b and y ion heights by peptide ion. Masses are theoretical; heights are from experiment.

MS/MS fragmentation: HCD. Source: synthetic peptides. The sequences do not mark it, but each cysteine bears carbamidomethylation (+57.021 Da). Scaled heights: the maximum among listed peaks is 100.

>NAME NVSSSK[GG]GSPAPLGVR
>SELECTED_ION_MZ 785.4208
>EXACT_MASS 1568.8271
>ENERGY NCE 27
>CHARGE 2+
• [175.119,11] y1
• [214.119,27] b2
• [274.187,3] y2
• [301.151,9] b3
• [331.209,14] y3
• [388.183,2] b4
• [444.293,2] y4
• [475.215,2] b5
• [541.346,45] y5
• [548.317,9] y10++
• [591.833,15] y11++
• [612.383,5] y6
• [635.349,18] y12++
• [678.865,72] y13++
• [709.436,85] y7
• [717.353,13] b6
• [728.399,41] y14++
• [774.374,6] b7
• [796.468,27] y8
• [853.489,100] y9
• [861.406,15] b8
• [1029.496,11] b10
• [1095.627,27] y10
• [1182.659,27] y11
• [1239.633,4] b12
• [1269.691,23] y12
• [1356.723,42] y13
• [1395.723,4] b14
END

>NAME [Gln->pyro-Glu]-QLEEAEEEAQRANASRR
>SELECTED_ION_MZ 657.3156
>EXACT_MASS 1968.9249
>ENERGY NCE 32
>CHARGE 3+
• [175.119,44] y1
• [225.123,35] b2
• [245.148,4] y4++
• [302.170,2] y5++
• [337.688,4] y6++
• [354.166,49] b3
• [415.739,5] y7++
• [418.252,2] y3
• [479.768,6] y8++
• [483.209,32] b4
• [489.289,3] y4
• [515.287,32] y9++
• [554.246,13] b5
• [579.808,36] y10++
• [603.332,2] y5
• [644.329,66] y11++
• [674.369,2] y6
• [683.288,3] b6
• [708.851,80] y12++
• [744.369,100] y13++
• [808.890,39] y14++
• [830.470,2] y7
• [873.412,11] y15++
• [898.414,5] b16++
END

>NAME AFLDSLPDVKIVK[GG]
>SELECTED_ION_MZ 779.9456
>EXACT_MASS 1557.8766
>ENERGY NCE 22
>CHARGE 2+
• [219.113,7] b2
• [261.156,19] y1
• [332.197,4] b3
• [360.224,8] y2
• [447.224,7] b4
• [473.308,2] y3
• [534.256,10] b5
• [601.403,5] y4
• [614.351,2] y10++
• [647.340,29] b6
• [670.893,9] y11++
• [700.472,4] y5
• [744.427,1] y12++
• [815.499,2] y6
• [859.420,1] b8
• [912.551,100] y7
• [958.488,3] b9
• [1025.635,6] y8
• [1112.667,8] y9
• [1199.667,6] b11
• [1227.694,7] y10
• [1298.735,14] b12
• [1340.778,1] y11
END

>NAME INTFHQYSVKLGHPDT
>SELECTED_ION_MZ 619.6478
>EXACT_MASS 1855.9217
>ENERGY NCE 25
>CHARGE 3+
• [120.066,4] y1
• [228.134,32] b2
• [235.092,3] y2
• [329.182,11] b3
• [332.145,80] y3
• [384.206,4] y7++
• [433.740,3] y8++
• [469.204,4] y4
• [476.250,2] b4
• [477.256,4] y9++
• [496.235,2] b8++
• [526.226,8] y5
• [558.788,6] y10++
• [609.817,3] b10++
• [613.309,6] b5
• [622.817,9] y11++
• [639.310,16] y6
• [666.359,5] b11++
• [691.347,40] y12++
• [741.368,5] b6
• [763.399,100] b13++
• [764.881,30] y13++
• [767.405,12] y7
• [815.405,72] y14++
• [869.439,5] b15++
• [872.426,55] y15++
• [904.431,3] b7
• [953.505,5] y9
• [991.463,4] b8
• [1090.532,6] b9
• [1116.568,5] y10
• [1244.627,4] y11
END

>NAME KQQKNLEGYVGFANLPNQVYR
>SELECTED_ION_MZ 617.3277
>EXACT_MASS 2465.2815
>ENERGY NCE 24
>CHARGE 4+
• [175.119,2] y1
• [338.182,5] y2
• [385.219,2] b3
• [388.706,49] y6++
• [437.251,4] y3
• [445.248,5] y7++
• [488.593,4] b13+++
• [526.607,1] b14+++
• [545.288,1] b9++
• [564.302,7] b15+++
• [565.309,6] y4
• [594.822,4] b10++
• [623.333,13] b11++
• [679.352,10] y5
• [696.867,24] b12++
• [732.386,22] b13++
• [776.405,100] y6
• [789.407,74] b14++
• [845.949,13] b15++
• [889.489,3] y7
• [1003.532,2] y8
END